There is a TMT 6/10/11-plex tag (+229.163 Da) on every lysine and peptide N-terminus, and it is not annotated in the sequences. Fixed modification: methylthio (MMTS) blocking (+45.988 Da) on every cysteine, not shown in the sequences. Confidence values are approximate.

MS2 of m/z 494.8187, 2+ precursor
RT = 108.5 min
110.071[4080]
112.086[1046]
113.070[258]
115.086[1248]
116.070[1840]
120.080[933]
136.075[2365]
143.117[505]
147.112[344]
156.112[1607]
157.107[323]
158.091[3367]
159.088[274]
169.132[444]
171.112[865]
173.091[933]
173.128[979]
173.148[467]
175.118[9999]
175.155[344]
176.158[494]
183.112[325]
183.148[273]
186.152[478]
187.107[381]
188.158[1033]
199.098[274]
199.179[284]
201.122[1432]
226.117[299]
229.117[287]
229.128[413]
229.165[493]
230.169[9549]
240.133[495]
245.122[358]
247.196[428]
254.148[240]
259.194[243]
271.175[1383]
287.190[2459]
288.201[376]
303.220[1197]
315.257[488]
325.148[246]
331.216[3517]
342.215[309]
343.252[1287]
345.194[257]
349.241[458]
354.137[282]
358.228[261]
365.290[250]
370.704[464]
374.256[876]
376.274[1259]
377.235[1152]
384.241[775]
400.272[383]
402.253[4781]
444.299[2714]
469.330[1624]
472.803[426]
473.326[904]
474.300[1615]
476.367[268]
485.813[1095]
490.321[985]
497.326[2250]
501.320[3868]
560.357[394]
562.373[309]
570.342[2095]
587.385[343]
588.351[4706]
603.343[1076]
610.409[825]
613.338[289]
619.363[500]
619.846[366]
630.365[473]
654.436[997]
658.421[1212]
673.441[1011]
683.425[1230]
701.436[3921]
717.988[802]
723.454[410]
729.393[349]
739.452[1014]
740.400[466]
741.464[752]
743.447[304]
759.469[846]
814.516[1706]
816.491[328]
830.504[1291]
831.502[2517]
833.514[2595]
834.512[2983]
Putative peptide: TAVSLLR - fairly high, 95%
Mods: only the fixed ones; Molecular formula: C41[13C]4H82N11[15N]O12; Error: -5.2 ppm; Observed mass: 987.623 Da; Residues the ladder does not order: none
Fragment ions: 112.086 R-17 immonium, 157.107 y_1-18, 158.091 y_1-17, 175.118 y_1, 230.169 whole tag, 271.175 y_2-17, 288.201 y_2, 303.220 a_1, 331.216 b_1, 374.256 a_2, 384.241 b_2-18, 402.253 b_2, 473.326 a_3, 485.813 precursor-18^2, 501.320 b_3, 560.357 a_4, 570.342 b_4-18, 587.385 y_5, 588.351 b_4, 658.421 y_6, 673.441 a_5, 683.425 b_5-18, 701.436 b_5, 814.516 b_6

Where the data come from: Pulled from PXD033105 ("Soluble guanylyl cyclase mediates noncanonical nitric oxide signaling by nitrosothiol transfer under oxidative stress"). Species in the dataset: Mus musculus and Rattus norvegicus. Cleaved with trypsin. Data acquired on Q Exactive HF.